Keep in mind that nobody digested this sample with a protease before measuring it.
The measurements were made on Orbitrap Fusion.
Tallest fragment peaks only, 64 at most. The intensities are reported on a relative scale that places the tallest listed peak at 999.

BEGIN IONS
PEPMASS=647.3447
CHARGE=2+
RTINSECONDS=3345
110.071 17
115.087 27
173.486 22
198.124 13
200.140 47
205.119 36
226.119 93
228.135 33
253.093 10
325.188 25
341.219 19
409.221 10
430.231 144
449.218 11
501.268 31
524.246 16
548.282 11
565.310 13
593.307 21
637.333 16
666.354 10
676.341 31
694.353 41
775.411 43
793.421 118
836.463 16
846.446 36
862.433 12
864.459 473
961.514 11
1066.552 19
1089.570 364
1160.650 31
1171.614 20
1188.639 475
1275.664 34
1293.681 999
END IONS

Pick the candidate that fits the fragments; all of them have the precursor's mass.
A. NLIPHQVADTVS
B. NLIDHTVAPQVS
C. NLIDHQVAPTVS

B.

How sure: very strong
Marked peaks: 110.07 is Imm-H; 198.12 is PQ-CO internal; 200.14 is a2; 205.12 is y2; 226.12 is PQ internal; 228.14 is b2; 253.09 is DH internal; 325.19 is PQV internal; 341.22 is b3; 409.22 is HTVA internal; 430.23 is y4; 501.27 is y5; 565.31 is a5; 593.31 is b5; 666.35 is a6; 676.34 is b6-H2O; 694.35 is b6; 775.41 is b7-H2O; 793.42 is b7; 836.46 is a8; 846.45 is b8-H2O; 864.46 is b8; 961.51 is b9; 1066.55 is y10; 1089.57 is b10; 1160.65 is a11; 1171.61 is b11-NH3; 1188.64 is b11; 1293.68 is p